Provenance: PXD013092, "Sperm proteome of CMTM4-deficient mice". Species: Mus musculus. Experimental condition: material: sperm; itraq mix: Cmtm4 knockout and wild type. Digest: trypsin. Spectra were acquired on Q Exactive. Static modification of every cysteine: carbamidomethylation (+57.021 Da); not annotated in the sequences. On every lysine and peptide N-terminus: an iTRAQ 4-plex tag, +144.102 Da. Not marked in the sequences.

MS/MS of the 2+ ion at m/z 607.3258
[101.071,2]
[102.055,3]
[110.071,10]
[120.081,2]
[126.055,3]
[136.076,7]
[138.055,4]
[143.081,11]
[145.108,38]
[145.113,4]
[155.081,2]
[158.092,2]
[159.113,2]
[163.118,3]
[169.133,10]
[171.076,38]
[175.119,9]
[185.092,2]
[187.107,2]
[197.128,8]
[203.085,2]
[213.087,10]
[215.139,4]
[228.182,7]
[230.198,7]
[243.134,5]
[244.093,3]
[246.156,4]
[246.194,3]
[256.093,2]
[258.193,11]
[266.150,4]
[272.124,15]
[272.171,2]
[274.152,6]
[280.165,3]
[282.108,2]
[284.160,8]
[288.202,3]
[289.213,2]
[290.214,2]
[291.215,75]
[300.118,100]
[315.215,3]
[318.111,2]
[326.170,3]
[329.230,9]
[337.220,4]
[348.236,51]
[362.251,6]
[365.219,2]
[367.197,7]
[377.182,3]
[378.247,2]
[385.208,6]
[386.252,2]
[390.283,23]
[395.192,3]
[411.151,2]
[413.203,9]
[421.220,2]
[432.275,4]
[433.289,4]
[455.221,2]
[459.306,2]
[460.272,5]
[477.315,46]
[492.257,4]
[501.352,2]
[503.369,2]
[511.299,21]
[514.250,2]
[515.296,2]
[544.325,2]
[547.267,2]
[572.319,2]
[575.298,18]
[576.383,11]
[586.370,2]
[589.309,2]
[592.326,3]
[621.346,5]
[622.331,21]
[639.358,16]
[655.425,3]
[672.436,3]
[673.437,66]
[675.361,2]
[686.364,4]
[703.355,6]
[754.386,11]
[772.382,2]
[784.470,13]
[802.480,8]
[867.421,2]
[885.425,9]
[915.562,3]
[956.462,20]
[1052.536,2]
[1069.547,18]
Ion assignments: y1 +K 291.215 | y2 +G 348.236 | y3 +Y 511.299 | y4 +Q 639.358 | y5 +D 754.386 | y6 +M 885.425 | y7 +A 956.462 | b1 +I 258.193 | b2 +A 329.230 | b3 +M 460.272 | b4 +D 575.298 | b5 +Q 703.355 | y4-H2O 621.346 | y4-NH3 622.331 | y6-H2O 867.421 | a1 230.198 | a3 432.275 | a5 675.361 | internal AMD 318.111 | Imm-Q 101.071 | Imm-Y 136.076 | cleaved tag 145.108
What it could be:
1. IAMDQYGK - 99%
Modified residues: only the fixed ones
Theoretical neutral mass: 1212.6416 Da
Share of listed intensity explained: 37%
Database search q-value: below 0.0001
Source protein: DnaJ heat shock protein family (Hsp40) member C13 (Dnajc13, D4AFX7)
Position in protein: 686-693
Taxon: Mus musculus